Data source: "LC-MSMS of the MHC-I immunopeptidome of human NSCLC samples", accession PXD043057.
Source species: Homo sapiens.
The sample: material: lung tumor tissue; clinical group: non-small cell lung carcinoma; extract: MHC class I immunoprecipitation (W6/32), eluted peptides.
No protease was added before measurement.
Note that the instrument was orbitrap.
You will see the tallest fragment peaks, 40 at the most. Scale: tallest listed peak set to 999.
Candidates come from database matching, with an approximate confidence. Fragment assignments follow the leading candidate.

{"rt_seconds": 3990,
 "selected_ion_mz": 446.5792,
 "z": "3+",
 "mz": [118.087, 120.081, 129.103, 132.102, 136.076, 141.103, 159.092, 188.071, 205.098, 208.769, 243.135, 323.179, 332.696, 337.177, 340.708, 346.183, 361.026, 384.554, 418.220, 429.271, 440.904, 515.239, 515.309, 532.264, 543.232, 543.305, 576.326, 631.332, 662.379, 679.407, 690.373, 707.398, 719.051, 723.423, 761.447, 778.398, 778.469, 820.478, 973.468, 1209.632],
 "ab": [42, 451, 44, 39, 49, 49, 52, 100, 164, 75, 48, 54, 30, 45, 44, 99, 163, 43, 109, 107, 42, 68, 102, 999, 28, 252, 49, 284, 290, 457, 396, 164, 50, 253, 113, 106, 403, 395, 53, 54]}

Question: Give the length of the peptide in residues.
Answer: Its length is 10 residues.

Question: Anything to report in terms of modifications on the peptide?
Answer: No, none.

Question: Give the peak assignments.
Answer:
m/z 205.098: y1
m/z 418.220: y3
m/z 532.264: y4
m/z 631.332: y5
m/z 778.398: y6
m/z 1209.632: y9
m/z 707.398: b5
m/z 515.239: y4-NH3
m/z 543.305: b4-NH3
m/z 690.373: b5-NH3
m/z 679.407: a5
m/z 440.904: p-NH3^3+
m/z 120.081: imm. F
m/z 159.092: imm. W

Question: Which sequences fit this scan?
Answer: KRFQFVNGRW
Match confidence: very high
Also possible: none found

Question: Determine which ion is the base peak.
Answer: The peak at m/z 532.264 is y4: the last 4 residues (NGRW), charge 1+.

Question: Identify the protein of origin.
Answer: Ubiquitin carboxyl-terminal hydrolase 32 (USP32, Q8NFA0), residues 1283 to 1292.